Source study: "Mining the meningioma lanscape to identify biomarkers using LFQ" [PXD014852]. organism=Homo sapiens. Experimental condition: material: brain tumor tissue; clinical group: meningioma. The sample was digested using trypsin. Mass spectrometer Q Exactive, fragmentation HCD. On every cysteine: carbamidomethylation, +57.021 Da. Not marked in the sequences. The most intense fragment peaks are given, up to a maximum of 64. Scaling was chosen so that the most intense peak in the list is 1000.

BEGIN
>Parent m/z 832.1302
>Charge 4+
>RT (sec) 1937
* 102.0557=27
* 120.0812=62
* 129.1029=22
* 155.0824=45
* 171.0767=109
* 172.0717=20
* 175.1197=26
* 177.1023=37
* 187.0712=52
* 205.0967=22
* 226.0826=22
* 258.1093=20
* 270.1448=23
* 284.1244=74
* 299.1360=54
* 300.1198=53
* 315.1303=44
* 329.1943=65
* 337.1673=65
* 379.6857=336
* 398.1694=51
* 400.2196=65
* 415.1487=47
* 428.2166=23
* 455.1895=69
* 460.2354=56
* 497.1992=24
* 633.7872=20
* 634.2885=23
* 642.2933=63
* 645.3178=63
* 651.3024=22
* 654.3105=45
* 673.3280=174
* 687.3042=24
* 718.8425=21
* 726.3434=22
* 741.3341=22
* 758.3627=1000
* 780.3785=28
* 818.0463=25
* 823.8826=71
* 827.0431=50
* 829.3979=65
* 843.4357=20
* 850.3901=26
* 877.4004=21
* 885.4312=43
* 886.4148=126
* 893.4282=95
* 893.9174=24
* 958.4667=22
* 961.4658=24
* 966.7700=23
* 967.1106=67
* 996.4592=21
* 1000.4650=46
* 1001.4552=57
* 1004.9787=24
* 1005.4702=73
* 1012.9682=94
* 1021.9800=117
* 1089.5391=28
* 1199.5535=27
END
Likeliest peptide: GFSGLDGAKGDAGPAGP[Oxidation]KGEP[Oxidation]GSPGENGAP[Oxidation]GQMGPR, probability 0.25; or GFSGLDGAKGDAGPAGPKGEP[Oxidation]GSP[Oxidation]GENGAP[Oxidation]GQMGPR, probability 0.05; or GFSGLDGAKGDAGP[Oxidation]AGPKGEP[Oxidation]GSPGENGAP[Oxidation]GQMGPR, probability 0.05
The site of the modification is ambiguous.
What each peak is, assuming the first: 102.06: imm E, 120.08: imm F, 155.08: int GP, 171.08: int GP[Oxidation], 172.07: int NG, 175.12: y1, 177.10: a2, 187.07: int DA, 205.10: b2, 258.11: int P[Oxidation]GS, 284.12: int PGE, 299.14: int P[Oxidation]GQ, 300.12: int GEP[Oxidation], 329.19: y3, 379.69: y7^2+, 398.17: int PGEN, 428.22: int P[Oxidation]KGE, 455.19: int PGENG, 460.24: y4, 633.79: y13-17^2+, 634.29: b7, 642.29: y13^2+, 645.32: y6, 651.30: b15^2+, 687.30: b8-18, 741.33: y7-17, 758.36: y7, 829.40: y8, 886.41: y9, 893.43: b20^2+, 1000.47: y10, 1005.47: b11, 1012.97: y21^2+, 1021.98: b23^2+